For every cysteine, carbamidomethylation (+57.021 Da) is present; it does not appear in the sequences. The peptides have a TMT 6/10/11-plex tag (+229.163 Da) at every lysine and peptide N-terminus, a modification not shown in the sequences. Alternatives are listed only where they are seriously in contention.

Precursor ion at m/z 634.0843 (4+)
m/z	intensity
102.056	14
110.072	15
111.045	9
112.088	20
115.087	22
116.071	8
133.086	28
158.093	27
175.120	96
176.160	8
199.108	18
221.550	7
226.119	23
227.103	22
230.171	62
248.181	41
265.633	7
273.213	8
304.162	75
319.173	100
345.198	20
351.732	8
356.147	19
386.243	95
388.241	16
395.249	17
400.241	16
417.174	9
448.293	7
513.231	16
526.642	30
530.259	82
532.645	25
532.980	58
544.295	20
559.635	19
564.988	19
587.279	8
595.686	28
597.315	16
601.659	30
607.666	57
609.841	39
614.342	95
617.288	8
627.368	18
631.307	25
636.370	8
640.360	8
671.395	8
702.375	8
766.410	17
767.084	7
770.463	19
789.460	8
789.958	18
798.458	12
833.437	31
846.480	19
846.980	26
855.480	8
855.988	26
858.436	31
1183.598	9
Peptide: DKS(ph)PVREPIDNLTPEER (firm)
Modified residues: phosphorylation on S3
Calculated monoisotopic mass: 2532.2991 Da
Precursor error: +3.6 ppm
Protein: RNA-binding protein 39 (Rbm39, Q8VH51)
Precursor neutral mass: 2532.308 Da
Ion assignments:
| m/z | ion |
|---|---|
| 102.06 | imm(E) |
| 112.09 | imm(R-NH3) |
| 158.09 | y1-NH3 |
| 175.12 | y1 |
| 230.17 | tag ion |
| 265.63 | y4²⁺ |
| 304.16 | y2 |
| 345.20 | b1 |
| 351.73 | b2²⁺ |
| 356.15 | int PEE |
| 386.24 | b3-H3PO4²⁺ |
| 513.23 | y4-NH3 |
| 530.26 | y4 |
| 597.32 | b11³⁺ |
| 631.31 | y5 |
| 789.46 | b10-H3PO4²⁺ |
| 846.48 | b11-H3PO4²⁺ |
| 846.98 | b11-H3PO4²⁺ iso1 |
| 858.44 | y7 |
| 1183.60 | y10 |

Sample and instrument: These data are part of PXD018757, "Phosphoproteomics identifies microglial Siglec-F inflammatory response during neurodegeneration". The sample was taken from Mus musculus. Recorded for this sample: method: TMT labelled, phosphopeptide enrichment, LC-MS/MS. Proteolytic enzyme: trypsin. The data were collected using HCD fragmentation.